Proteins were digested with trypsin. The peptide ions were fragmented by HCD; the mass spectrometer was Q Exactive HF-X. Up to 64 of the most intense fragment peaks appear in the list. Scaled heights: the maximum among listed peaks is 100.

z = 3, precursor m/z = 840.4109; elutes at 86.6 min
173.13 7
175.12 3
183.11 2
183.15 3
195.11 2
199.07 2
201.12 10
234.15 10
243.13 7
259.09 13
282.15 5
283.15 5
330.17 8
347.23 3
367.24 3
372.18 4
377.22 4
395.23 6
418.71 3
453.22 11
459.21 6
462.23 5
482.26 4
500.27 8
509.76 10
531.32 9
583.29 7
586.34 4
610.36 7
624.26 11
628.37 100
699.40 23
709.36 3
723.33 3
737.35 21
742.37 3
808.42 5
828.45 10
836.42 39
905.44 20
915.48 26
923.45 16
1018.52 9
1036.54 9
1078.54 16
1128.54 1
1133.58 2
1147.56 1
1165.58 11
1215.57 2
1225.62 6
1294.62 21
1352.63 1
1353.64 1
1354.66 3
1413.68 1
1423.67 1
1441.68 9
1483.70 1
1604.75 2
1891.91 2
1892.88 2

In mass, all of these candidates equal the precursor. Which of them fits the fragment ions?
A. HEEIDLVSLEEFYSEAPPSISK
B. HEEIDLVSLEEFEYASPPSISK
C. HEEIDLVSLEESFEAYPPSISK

It is A, HEEIDLVSLEEFYSEAPPSISK.

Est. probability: 99%
Marked peaks: internal SL-CO 173.13, internal SL-H2O 183.11, internal PP 195.11, internal SL 201.12, y2 234.15, internal EI 243.13, internal EE 259.09, internal PPS 282.15, internal SLE 330.17, y3 347.23, internal EEI 372.18, internal PPSI 395.23, b7++ 418.71, b8-H2O++ 453.22, internal SLEE 459.21, b8++ 462.23, internal PPSIS 482.26, b9-H2O++ 509.76, y5 531.32, b10++ 583.29, y6-H2O 610.36, b5 624.26, y6 628.37, y7 699.40, a6 709.36, b6 737.35, a7 808.42, y8 828.45, b7 836.42, b8-H2O 905.44, y9 915.48, b8 923.45, b9-H2O 1018.52, b9 1036.54, y10 1078.54, b10-H2O 1147.56, b10 1165.58, y11 1225.62, b11 1294.62, y12 1354.66, b12-H2O 1423.67, b12 1441.68, y13 1483.70, b13 1604.75